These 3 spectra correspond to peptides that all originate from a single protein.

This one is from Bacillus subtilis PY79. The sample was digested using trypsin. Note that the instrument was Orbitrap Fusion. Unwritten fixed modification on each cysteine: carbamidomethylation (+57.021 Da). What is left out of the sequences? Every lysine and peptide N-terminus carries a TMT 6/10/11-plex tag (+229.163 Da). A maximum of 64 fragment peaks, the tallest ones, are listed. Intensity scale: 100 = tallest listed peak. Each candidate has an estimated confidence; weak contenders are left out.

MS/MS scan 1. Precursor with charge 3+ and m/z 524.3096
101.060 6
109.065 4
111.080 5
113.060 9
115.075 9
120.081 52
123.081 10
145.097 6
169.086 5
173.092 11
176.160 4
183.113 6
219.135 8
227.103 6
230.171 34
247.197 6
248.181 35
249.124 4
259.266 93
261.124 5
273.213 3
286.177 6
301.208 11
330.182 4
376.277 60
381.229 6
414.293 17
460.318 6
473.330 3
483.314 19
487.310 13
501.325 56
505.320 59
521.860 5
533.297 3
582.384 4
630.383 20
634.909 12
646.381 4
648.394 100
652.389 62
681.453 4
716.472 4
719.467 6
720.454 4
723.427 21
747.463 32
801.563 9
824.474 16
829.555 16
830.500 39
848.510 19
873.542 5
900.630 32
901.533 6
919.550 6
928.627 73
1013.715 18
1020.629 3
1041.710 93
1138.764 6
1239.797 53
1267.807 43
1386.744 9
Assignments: 376.28 y_1+ +K | 505.32 y_2+ +E | 652.39 y_3+ +F | 723.43 y_4+ +A | 824.47 y_5+ +T | 301.21 b_1+ +A | 414.29 b_2+ +I | 501.33 b_3+ +S | 648.39 b_4+ +F | 747.46 b_5+ +V | 848.51 b_6+ +T | 919.55 b_7+ +A | 487.31 y_2-H2O+ | 483.31 b_3-H2O+ | 630.38 b_4-H2O+ | 830.50 b_6-H2O+ | 901.53 b_7-H2O+ | 273.21 a_1+ | 473.33 a_3+ | 719.47 a_5+ | 145.10 internal TA-CO | 173.09 internal TA | 120.08 Imm-F | 230.17 whole tag
Candidate: AISFVTAFEK
How sure: 90%

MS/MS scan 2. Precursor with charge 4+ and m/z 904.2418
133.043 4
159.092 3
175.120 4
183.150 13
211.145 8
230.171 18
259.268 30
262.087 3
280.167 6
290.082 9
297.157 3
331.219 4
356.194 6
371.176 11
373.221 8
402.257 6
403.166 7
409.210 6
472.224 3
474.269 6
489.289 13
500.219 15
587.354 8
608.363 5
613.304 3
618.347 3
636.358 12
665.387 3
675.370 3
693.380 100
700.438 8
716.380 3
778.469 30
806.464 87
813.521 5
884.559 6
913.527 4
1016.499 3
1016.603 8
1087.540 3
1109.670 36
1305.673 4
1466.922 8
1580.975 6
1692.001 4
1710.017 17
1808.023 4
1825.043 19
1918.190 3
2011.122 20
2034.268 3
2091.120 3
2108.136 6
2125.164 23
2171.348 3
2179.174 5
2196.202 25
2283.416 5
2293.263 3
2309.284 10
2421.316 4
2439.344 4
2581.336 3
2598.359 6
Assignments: 175.12 y_1+ +R | 373.22 y_3+ +PT | 474.27 y_4+ +T | 587.35 y_5+ +L | 700.44 y_6+ +I | 813.52 y_7+ +L | 884.56 y_8+ +A | 1109.67 y_10+ +PQ | 1466.92 y_11+ +K | 1580.98 y_12+ +N | 1710.02 y_13+ +E | 1825.04 y_14+ +D | 2011.12 y_15+ +W | 2125.16 y_16+ +N | 2196.20 y_17+ +A | 2309.28 y_18+ +L | 2598.36 y_20+ +CE | 331.22 b_1+ +T | 402.26 b_2+ +A | 489.29 b_3+ +S | 636.36 b_4+ +F | 693.38 b_5+ +G | 806.46 b_6+ +I | 1016.60 b_8+ +PL | 1305.67 b_10+ +CE | 356.19 y_3-NH3+ | 1692.00 y_13-H2O+ | 1808.02 y_14-NH3+ | 2108.14 y_16-NH3+ | 2179.17 y_17-NH3+ | 2421.32 y_19-NH3+ | 2581.34 y_20-NH3+ | 618.35 b_4-H2O+ | 675.37 b_5-H2O+ | 608.36 a_4+ | 665.39 a_5+ | 778.47 a_6+ | 183.15 internal IP-CO | 211.15 internal IP | 262.09 internal CE-CO | 290.08 internal CE | 297.16 internal PQA | 371.18 internal PLC | 403.17 internal LCE | 500.22 internal PLCE | 613.30 internal PLCEL | 716.38 internal DENK | 133.04 Imm-C(cam) | 159.09 Imm-W | 230.17 whole tag
Candidate: TASFGIPLCELANWDENKPQALILTPTR
How sure: 99%

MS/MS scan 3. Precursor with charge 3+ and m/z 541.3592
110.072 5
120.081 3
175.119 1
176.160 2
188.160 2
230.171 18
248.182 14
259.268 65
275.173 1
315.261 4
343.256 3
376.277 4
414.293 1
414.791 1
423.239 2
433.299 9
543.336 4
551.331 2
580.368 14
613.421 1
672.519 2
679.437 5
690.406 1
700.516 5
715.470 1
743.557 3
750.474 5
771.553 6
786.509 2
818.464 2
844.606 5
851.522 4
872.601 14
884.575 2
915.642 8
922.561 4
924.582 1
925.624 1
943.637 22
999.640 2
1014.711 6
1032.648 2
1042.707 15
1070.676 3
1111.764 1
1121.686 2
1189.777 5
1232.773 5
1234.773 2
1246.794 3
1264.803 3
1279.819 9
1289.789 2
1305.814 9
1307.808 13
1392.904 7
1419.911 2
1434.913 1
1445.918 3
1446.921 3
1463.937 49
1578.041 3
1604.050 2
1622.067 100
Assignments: 376.28 y_1+ +K | 433.30 y_2+ +G | 580.37 y_3+ +F | 679.44 y_4+ +V | 750.47 y_5+ +A | 851.52 y_6+ +T | 922.56 y_7+ +A | 1279.82 y_8+ +K | 343.26 b_1+ +I | 700.52 b_2+ +K | 771.55 b_3+ +A | 872.60 b_4+ +T | 943.64 b_5+ +A | 1042.71 b_6+ +V | 1189.78 b_7+ +F | 1246.79 b_8+ +G | 925.62 b_5-H2O+ | 315.26 a_1+ | 672.52 a_2+ | 743.56 a_3+ | 844.61 a_4+ | 915.64 a_5+ | 1014.71 a_6+ | 1622.07 prec+ | 120.08 Imm-F | 230.17 whole tag
Candidate: IKATAVFGK
How sure: 99%

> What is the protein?
ATP-dependent RNA helicase DbpA (dbpA, P42305).

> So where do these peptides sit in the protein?
TASFGIPLCELANWDENKPQALILTPTR (53-80), IKATAVFGK (99-107), AISFVTAFEK (340-349).

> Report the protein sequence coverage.
Coverage: 47 of 479 residues, 10%.